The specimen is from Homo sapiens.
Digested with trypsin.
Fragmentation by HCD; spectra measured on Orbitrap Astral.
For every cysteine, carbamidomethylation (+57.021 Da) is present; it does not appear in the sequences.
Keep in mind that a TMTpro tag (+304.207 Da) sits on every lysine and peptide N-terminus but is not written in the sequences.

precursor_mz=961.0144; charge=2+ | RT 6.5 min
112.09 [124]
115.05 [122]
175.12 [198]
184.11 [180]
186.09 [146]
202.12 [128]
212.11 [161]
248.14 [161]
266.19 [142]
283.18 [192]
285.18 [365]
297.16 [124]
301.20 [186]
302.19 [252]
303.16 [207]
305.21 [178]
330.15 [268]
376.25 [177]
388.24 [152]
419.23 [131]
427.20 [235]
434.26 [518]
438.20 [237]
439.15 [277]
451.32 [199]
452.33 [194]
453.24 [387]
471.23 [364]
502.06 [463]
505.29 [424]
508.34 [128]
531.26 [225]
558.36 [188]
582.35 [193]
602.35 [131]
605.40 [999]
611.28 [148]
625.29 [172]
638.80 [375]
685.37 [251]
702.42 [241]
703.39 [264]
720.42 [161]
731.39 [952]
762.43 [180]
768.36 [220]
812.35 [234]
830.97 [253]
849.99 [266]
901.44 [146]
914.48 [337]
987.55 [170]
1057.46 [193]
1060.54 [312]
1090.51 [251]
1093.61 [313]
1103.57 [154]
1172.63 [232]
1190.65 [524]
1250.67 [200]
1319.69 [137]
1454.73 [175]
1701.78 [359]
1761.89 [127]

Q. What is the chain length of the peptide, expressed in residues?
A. Residues: 12.

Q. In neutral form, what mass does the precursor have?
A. 1920.014 Da, where the mass equals 2 times (m/z − 1.00728).

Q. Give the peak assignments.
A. 451.32 y1 +K | 605.40 y3 +GP | 720.42 y4 +D | 1190.65 y8 | 1319.69 y9 +E | 434.26 b1 +E | 505.29 b2 +A | 602.35 b3 +P | 731.39 b4 +E | 702.42 y4-18 | 703.39 y4-17 | 1172.63 y8-18 | 471.23 internal PMEL

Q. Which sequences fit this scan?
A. EAPEPMELDGPK (0.99)